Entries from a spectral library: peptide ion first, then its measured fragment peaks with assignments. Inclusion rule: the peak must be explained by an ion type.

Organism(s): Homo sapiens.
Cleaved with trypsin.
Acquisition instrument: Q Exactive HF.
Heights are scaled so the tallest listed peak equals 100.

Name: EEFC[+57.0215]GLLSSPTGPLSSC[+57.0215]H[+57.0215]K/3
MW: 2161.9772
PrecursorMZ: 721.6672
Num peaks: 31
120.081 100 imm. F
129.102 14 y1-H2O
133.043 31 imm. C(cam)
147.113 13 y1
155.081 14 int. GP
171.113 19 int. GL
218.059 24 int. C[+57.0215]G
231.098 33 a2
241.082 24 b2-H2O
259.092 42 b2
308.106 11 int. FC[+57.0215]
331.143 45 int. C[+57.0215]GL
341.194 20 y2
365.127 19 int. FC[+57.0215]G
388.150 25 b3-H2O
443.216 12 y7²⁺
471.725 20 y8²⁺
501.224 11 y3
561.771 11 y10-H2O²⁺
570.776 45 y10²⁺
588.255 19 y4
614.291 19 y11²⁺
675.288 50 y5
714.350 12 y13²⁺
788.370 18 y6
885.423 43 y7
942.444 54 y8
1043.495 21 y9
1140.548 53 y10
1227.571 17 y11
1314.618 20 y12
Certainty: 90%

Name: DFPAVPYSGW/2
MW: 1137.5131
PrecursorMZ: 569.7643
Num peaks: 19
120.081 61 imm. F
136.076 71 imm. Y
141.102 36 int. PA-CO
159.092 27 imm. W
169.097 100 int. PA
205.097 64 y1
233.129 63 int. PY-CO
235.108 82 a2
261.124 45 int. PY
262.118 50 y2
263.103 16 b2
268.166 50 int. PAV
348.156 34 int. PYS
349.151 14 y3
360.156 34 b3
405.175 10 int. PYSG
431.194 17 b4
591.255 12 y5-H2O
609.267 44 y5
Certainty: 99%

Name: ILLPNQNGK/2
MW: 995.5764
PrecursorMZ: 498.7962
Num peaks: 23
129.102 9 y1-H2O
130.087 3 y1-NH3
147.113 5 y1
199.181 100 a2
212.103 8 int. PN
227.176 84 b2
243.110 4 int. NQ
301.151 3 y3-NH3
318.178 11 y3
320.657 3 y6-NH3²⁺
329.170 23 y6²⁺
340.162 10 int. PNQ
428.226 5 y4-H2O
429.209 11 y4-NH3
446.237 9 y4
454.206 9 int. PNQN
543.253 7 y5-NH3
560.280 17 y5
640.306 14 y6-NH3
657.332 94 y6
753.390 4 y7-NH3
770.417 28 y7
883.506 4 y8
Certainty: 99%

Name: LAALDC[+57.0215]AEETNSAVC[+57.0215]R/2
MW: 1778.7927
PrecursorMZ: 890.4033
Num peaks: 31
133.043 6 imm. C(cam)
157.133 46 a2
175.119 17 y1
185.129 100 b2
229.118 5 int. LD
232.075 5 int. C[+57.0215]A
256.165 97 b3
276.064 5 int. DC[+57.0215]
300.155 23 int. ALD
318.124 4 y2-NH3
335.150 25 y2
361.118 4 int. C[+57.0215]AE
371.192 12 int. AALD
389.149 4 int. LDC[+57.0215]
434.218 14 y3
484.277 4 b5
505.256 14 y4
592.287 17 y5
706.330 20 y6
807.379 47 y7
918.408 6 y8-H2O
936.421 65 y8
1047.456 5 y9-H2O
1065.463 76 y9
1136.501 62 y10
1279.509 5 y11-NH3
1296.532 58 y11
1394.528 5 y12-NH3
1411.557 78 y12
1524.639 19 y13
1595.689 4 y14
Certainty: 99%

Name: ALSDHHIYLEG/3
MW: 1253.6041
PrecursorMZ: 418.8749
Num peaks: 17
110.071 19 imm. H
136.076 100 imm. Y
157.134 60 a2
173.129 56 int. LS-CO
185.129 21 b2
187.071 55 y2-H2O
201.123 10 int. LS
387.697 11 b7²⁺
469.230 18 b8²⁺
477.184 23 int. SDHH
524.247 10 b5
633.310 23 a6
643.293 9 b6-H2O
661.305 73 b6
746.393 12 a7
774.389 51 b7
937.451 18 b8
Certainty: 98%

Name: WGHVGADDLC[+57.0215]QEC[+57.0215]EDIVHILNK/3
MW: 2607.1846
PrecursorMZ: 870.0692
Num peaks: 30
110.072 100 imm. H
129.102 42 y1-H2O
130.086 15 y1-NH3
133.043 69 imm. C(cam)
147.113 23 y1
159.092 25 imm. W
209.139 16 int. HV-CO
237.135 24 int. HV
244.129 16 y2-NH3
261.156 51 y2
289.096 22 int. C[+57.0215]Q
350.218 17 int. IVH
374.240 75 y3
381.167 98 b3
405.107 17 int. C[+57.0215]ED
418.139 14 int. C[+57.0215]QE
452.240 19 a4
480.236 34 b4
487.323 38 y4
624.383 78 y5
723.450 33 y6
836.536 24 y7
838.346 52 b8
923.438 16 a9
951.431 62 b9
951.560 28 y8
1080.608 22 y9
1111.456 23 b10
1239.516 14 b11
1480.710 14 y12-NH3
Certainty: 99%